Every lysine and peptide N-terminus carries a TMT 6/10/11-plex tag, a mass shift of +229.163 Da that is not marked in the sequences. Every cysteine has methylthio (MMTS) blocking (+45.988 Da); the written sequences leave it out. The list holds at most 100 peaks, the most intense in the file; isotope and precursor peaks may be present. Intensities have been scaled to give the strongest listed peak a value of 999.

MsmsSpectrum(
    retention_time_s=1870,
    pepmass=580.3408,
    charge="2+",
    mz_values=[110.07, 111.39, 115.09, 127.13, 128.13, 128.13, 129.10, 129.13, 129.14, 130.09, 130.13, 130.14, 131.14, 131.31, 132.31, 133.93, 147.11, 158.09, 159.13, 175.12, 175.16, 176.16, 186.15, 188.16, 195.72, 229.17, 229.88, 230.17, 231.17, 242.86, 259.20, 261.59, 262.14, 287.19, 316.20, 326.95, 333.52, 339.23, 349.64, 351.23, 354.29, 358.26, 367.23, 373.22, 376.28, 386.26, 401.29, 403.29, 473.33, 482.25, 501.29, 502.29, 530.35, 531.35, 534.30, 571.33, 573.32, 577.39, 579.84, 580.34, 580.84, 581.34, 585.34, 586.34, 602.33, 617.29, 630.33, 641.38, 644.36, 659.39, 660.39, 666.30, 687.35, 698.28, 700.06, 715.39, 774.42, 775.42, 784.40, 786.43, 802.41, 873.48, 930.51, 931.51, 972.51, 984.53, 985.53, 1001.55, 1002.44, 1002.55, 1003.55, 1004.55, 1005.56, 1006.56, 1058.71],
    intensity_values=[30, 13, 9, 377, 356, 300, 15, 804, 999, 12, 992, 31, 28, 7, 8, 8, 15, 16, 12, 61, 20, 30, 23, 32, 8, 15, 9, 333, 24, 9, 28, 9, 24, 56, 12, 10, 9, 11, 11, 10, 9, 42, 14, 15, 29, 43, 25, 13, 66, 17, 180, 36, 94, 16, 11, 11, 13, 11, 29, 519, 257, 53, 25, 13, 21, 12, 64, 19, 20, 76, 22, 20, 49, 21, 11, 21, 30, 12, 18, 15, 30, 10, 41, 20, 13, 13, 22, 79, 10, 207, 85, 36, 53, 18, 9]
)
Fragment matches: 127.13 -> tag reporter | 128.13 -> tag reporter | 128.13 -> tag reporter | 129.13 -> tag reporter | 129.14 -> tag reporter | 130.13 -> tag reporter | 130.14 -> tag reporter | 131.14 -> tag reporter | 230.17 -> cleaved tag | 231.17 -> cleaved tag M+1 | 259.20 -> a1 | 287.19 -> b1 | 358.26 -> a2 | 376.28 -> y1 | 386.26 -> b2 | 473.33 -> y2 | 501.29 -> b3 | 502.29 -> b3 M+1 | 530.35 -> y3 | 531.35 -> y3 M+1 | 571.33 -> parent-H2O++ | 580.34 -> parent++ | 580.84 -> parent++ M+1 | 581.34 -> parent++ M+2 | 602.33 -> a4 | 630.33 -> b4 | 641.38 -> y4-H2O | 659.39 -> y4 | 660.39 -> y4 M+1 | 687.35 -> b5 | 774.42 -> y5 | 775.42 -> y5 M+1 | 784.40 -> b6 | 873.48 -> y6
Interpretation: GVN(deam)EGPK
Confidence in the match: 99%
Formula: C45[13C]8H88N10[15N]2O16 | Calculated mass: 1158.6650 Da | Backbone bonds with an ion: 6 of 6 | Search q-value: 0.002 | From protein: Glycerol-3-phosphate dehydrogenase [NAD(+)], cytoplasmic (GPD1, P08507) | Protein's organism: Oryctolagus cuniculus | Neutral mass: 1158.667 Da | Stretches of unproven order: none

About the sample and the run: Organism of origin: Oryctolagus cuniculus. Recorded for this sample: strain: New Zealand White; material: left ventricular myocardium; tmt channels: daunorubicin-treated and saline control, 3 animals each. The peptides result from digestion with trypsin. Instrument = Q Exactive; fragmentation = HCD.